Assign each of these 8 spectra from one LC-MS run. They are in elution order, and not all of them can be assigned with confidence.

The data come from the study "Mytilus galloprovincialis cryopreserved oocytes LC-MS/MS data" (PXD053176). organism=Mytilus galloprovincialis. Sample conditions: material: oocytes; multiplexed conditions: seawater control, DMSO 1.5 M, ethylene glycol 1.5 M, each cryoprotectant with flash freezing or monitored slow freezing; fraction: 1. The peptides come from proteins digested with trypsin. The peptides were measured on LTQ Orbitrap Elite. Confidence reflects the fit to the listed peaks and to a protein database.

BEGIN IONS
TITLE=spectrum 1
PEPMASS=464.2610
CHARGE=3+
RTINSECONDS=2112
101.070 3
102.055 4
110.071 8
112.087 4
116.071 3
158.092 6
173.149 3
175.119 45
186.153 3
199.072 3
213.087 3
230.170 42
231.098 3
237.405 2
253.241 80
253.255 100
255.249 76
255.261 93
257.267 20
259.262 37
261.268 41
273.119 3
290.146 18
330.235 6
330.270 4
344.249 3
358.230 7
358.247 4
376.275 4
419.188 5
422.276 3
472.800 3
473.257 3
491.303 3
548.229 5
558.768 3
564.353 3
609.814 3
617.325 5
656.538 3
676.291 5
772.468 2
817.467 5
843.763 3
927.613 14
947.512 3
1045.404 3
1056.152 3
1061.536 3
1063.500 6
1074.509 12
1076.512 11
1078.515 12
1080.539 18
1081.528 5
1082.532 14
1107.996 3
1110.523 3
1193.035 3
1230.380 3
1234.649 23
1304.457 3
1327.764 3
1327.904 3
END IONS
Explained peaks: [(175.119, "y1"), (290.146, "y2"), (419.188, "y3"), (548.229, "y4"), (676.291, "y5"), (358.230, "b1"), (358.247, "b2^2+"), (422.276, "b3^2+"), (158.092, "y1-NH3"), (273.119, "y2-NH3"), (330.235, "a1"), (101.070, "Imm-Q"), (102.055, "Imm-E"), (112.087, "Imm-R-NH3"), (230.170, "intact tag")]
Matches: {"[+229.1629]-QK[+229.1629]QEEDR": "high, 90%"}
Modifications: a TMT 6/10/11-plex tag on the N-terminus and a TMT 6/10/11-plex tag on K2 | Share of listed intensity explained: 19% | Species: Mytilus galloprovincialis

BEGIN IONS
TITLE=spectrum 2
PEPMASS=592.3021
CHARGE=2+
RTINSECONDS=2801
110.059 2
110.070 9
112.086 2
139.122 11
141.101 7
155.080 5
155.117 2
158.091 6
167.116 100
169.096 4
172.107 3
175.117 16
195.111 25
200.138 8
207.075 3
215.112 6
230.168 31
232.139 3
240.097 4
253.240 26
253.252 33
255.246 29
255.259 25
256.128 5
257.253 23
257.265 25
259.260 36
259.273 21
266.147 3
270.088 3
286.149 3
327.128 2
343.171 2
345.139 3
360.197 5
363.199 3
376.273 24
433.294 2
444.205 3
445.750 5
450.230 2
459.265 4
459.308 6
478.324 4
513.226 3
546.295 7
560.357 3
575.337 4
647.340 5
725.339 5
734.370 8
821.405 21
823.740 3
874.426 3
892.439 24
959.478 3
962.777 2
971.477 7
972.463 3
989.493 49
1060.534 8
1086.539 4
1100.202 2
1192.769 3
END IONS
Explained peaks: nothing assigned
Matches: not identified

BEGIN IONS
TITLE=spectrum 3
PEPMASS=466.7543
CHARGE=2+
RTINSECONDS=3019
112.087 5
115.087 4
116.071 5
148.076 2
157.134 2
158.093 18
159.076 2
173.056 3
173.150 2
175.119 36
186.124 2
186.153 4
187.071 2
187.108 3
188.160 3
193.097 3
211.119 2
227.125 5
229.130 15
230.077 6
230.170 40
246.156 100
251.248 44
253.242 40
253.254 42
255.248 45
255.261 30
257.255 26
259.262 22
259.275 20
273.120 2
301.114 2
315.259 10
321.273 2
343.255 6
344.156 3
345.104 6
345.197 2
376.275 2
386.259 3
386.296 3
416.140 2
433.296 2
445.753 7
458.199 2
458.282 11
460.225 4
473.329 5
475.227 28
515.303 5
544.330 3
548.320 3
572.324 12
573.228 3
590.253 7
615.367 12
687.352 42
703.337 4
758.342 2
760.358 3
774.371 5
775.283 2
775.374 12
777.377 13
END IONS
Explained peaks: [(175.119, "y1"), (246.156, "y2"), (475.227, "y5"), (590.253, "y6"), (343.255, "b1"), (458.282, "b2"), (515.303, "b3"), (572.324, "b4"), (687.352, "b5"), (158.093, "y1-NH3"), (229.130, "y2-NH3"), (344.156, "y3-NH3"), (458.199, "y5-NH3"), (573.228, "y6-NH3"), (315.259, "a1"), (544.330, "a4"), (230.077, "int DGG"), (301.114, "int GGDA"), (345.104, "int DGGD"), (112.087, "Imm-R-NH3"), (230.170, "intact tag")]
Matches: {"[+229.1629]-IDGGDAR": "high, 85%", "something unlisted": "very low, 15%"}
Modifications: a TMT 6/10/11-plex tag on the N-terminus | Share of listed intensity explained: 47% | Species: Mytilus galloprovincialis

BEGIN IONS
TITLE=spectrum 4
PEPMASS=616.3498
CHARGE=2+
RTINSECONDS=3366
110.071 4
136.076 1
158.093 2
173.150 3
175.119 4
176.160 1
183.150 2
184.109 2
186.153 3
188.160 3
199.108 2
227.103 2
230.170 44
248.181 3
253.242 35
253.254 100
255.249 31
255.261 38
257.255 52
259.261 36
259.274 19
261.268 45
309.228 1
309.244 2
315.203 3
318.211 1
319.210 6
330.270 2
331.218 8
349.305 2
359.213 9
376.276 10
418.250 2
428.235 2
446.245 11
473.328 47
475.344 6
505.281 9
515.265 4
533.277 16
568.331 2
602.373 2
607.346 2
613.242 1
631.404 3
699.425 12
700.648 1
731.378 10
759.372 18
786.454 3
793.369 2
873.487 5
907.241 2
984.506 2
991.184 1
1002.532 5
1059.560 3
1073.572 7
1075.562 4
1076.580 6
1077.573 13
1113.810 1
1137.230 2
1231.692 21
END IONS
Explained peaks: [(376.276, "y1"), (473.328, "y2"), (602.373, "y3"), (699.425, "y4"), (786.454, "y5"), (873.487, "y6"), (359.213, "b1"), (446.245, "b2"), (533.277, "b3"), (759.372, "b5"), (428.235, "b2-H2O"), (515.265, "b3-H2O"), (331.218, "a1"), (418.250, "a2"), (505.281, "a3"), (731.378, "a5"), (607.346, "parent-H2O^2+"), (1231.692, "parent"), (230.170, "intact tag")]
Matches: {"[+229.1629]-ESSPEPK[+229.1629]": "high, 90%"}
Modifications: a TMT 6/10/11-plex tag on the N-terminus and a TMT 6/10/11-plex tag on K7 | Share of listed intensity explained: 33% | Species: Mytilus galloprovincialis

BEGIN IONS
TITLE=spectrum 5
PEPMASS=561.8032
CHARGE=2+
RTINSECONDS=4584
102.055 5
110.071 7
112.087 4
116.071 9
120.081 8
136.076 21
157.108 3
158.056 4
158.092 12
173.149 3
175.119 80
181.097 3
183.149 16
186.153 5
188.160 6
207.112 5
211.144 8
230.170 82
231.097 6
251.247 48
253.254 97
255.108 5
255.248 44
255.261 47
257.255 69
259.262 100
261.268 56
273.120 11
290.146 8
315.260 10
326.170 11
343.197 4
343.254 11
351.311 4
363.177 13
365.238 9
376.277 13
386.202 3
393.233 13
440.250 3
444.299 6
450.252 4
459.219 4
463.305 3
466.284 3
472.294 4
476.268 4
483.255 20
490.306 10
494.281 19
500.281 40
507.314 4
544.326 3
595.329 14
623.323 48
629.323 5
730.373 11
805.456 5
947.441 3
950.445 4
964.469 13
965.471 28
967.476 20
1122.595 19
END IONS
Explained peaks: [(175.119, "y1"), (290.146, "y2"), (500.281, "y4"), (629.323, "y5"), (730.373, "y6"), (393.233, "b1"), (494.281, "b2"), (623.323, "b3"), (157.108, "y1-H2O"), (158.092, "y1-NH3"), (273.120, "y2-NH3"), (386.202, "y3-NH3"), (483.255, "y4-NH3"), (476.268, "b2-H2O"), (365.238, "a1"), (466.284, "a2"), (595.329, "a3"), (1122.595, "parent"), (326.170, "int PLD"), (102.055, "Imm-E"), (112.087, "Imm-R-NH3"), (136.076, "Imm-Y"), (230.170, "intact tag")]
Matches: {"[+229.1629]-YTEPLDR": "moderate, 75%", "something unlisted": "very low, 25%"}

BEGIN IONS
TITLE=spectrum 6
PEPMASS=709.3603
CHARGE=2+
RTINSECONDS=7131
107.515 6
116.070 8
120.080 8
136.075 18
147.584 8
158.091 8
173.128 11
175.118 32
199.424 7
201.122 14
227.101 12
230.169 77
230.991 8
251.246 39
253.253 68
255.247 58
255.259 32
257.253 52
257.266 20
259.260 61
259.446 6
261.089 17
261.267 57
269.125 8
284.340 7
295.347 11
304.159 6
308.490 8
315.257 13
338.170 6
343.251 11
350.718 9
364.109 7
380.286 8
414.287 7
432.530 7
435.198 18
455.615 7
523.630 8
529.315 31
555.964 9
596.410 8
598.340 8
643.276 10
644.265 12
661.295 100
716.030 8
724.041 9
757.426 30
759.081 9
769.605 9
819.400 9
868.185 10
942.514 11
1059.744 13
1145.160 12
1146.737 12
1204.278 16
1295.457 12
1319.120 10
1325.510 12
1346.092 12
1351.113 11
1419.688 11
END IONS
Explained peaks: [(175.118, "y1"), (304.159, "y2"), (435.198, "y3"), (661.295, "y5"), (343.251, "b1"), (414.287, "b2"), (529.315, "b3"), (757.426, "b5"), (158.091, "y1-NH3"), (643.276, "y5-H2O"), (644.265, "y5-NH3"), (315.257, "a1"), (230.169, "intact tag")]
Matches: {"[+229.1629]-LADLDPEMER": "high, 95%"}
Modifications: a TMT 6/10/11-plex tag on the N-terminus | Share of listed intensity explained: 31% | Species: Mytilus galloprovincialis

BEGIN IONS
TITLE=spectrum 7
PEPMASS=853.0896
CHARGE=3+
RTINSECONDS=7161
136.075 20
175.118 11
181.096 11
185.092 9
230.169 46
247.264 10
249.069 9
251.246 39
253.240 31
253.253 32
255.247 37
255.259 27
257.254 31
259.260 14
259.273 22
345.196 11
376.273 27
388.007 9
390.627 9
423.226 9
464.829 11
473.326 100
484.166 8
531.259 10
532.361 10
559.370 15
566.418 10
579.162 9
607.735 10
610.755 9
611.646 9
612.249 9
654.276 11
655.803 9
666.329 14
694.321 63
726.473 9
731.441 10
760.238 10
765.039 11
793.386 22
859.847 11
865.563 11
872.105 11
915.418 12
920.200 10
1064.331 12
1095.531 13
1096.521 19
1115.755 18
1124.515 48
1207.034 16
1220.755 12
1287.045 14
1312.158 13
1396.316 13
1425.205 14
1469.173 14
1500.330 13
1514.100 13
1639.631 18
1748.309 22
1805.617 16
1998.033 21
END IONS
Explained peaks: [(376.273, "y1"), (473.326, "y2"), (423.226, "y6^2+"), (345.196, "b1"), (531.259, "b3"), (694.321, "b4"), (793.386, "b5"), (1124.515, "b8"), (666.329, "a4"), (1096.521, "a8"), (136.075, "Imm-Y"), (230.169, "intact tag")]
Matches: {"[+229.1629]-DEGYVTTEINPTYEGADPK[+229.1629]": "high, 90%"}
Modifications: a TMT 6/10/11-plex tag on the N-terminus and a TMT 6/10/11-plex tag on K19 | Share of listed intensity explained: 34% | Species: Mytilus galloprovincialis

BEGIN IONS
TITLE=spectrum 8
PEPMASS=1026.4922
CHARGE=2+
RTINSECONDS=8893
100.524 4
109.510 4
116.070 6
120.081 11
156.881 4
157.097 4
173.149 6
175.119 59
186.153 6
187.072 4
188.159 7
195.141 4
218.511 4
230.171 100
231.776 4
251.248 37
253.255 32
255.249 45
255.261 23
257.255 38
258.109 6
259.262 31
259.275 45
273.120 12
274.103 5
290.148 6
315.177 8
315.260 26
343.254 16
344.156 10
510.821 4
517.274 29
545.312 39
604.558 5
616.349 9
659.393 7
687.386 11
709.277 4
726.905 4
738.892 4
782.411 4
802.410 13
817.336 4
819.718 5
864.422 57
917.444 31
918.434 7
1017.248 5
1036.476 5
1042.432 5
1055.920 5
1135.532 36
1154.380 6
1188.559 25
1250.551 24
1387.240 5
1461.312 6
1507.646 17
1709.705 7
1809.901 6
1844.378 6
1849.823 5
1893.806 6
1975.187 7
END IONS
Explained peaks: [(175.119, "y1"), (290.148, "y2"), (517.274, "y5"), (864.422, "y8"), (1036.476, "y10"), (1135.532, "y11"), (1250.551, "y12"), (1507.646, "y15"), (1709.705, "y17"), (343.254, "b1"), (545.312, "b3"), (616.349, "b4"), (687.386, "b5"), (802.410, "b6"), (917.444, "b7"), (1188.559, "b10"), (273.120, "y2-NH3"), (344.156, "y3-NH3"), (315.260, "a1"), (659.393, "a5"), (157.097, "int VG"), (187.072, "int DA"), (258.109, "int DAA"), (274.103, "int SDA"), (120.081, "Imm-F"), (230.171, "intact tag")]
Matches: {"[+229.1629]-ISDAADDVGDFAEGVADR": "very high, 99%"}
Modifications: a TMT 6/10/11-plex tag on the N-terminus | Share of listed intensity explained: 58% | Species: Mytilus galloprovincialis